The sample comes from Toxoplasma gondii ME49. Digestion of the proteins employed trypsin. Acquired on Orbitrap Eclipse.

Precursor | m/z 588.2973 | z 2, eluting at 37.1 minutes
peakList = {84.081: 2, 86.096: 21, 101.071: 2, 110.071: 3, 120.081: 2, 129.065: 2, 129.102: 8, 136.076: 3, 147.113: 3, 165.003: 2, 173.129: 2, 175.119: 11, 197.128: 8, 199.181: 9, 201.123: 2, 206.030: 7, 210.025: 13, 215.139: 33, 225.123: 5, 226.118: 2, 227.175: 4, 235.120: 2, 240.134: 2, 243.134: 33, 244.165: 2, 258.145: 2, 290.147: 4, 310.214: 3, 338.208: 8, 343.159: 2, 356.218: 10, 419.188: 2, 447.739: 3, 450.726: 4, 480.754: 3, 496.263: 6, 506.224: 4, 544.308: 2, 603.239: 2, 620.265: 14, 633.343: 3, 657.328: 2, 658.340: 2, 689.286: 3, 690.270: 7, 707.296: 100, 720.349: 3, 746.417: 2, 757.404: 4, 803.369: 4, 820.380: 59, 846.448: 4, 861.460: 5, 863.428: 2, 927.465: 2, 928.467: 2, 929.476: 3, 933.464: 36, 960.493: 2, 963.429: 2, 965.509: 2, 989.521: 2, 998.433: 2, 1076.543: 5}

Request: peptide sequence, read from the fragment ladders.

The neutral mass of the precursor (m/z 588.2973, 2+) is 1174.580 Da.

y ladder, starting at 19.018 for water plus a proton, read from the C-terminus:
y1 175.119: +156.101 = R
y2 290.147: +115.028 = D
y3 419.188: +129.041 = E
y4 506.224: +87.036 = S
y5 620.265: +114.041 = N
y6 707.296: +87.031 = S
y7 820.380: +113.084 = L/I
y8 933.464: +113.084 = L/I
Step from the final y ion to the whole peptide (MH+): 242.12 = possibly E + L/I, or K + N (order not shown)

b fragments, read from the N-terminus, starting with one proton (1.007):
b2 243.134: +242.127 = possibly E + L/I, or K + N (order not shown)
b3 356.218: +113.084 = L/I
b 757.404: +401.186 = a gap, not read here
MH+ minus water minus the last b ion: 400.17 = a gap, not read here

Together the steps give (242.127 Da)LLSNSEDR, with each open stretch written as its mass. L is written for L/I.

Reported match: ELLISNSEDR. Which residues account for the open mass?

The gap of 242.127 is EL, calculated 242.127.
Its calculated mass is 1174.583 Da, and the precursor gives 1174.580.

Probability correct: 99%
Annotation: {"y1": 175.119, "y2": 290.147, "y3": 419.188, "y4": 506.224, "y5": 620.265, "y6": 707.296, "y7": 820.380, "y8": 933.464, "b2": 243.134, "b3": 356.218, "b7": 757.404, "y5-NH3": 603.239, "y6-H2O": 689.286, "y6-NH3": 690.270, "b2-H2O": 225.123, "b3-H2O": 338.208, "a2": 215.139, "internal IS-CO": 173.129, "internal LL-CO": 199.181, "internal IS": 201.123, "internal LL": 227.175, "L/I immonium": 86.096}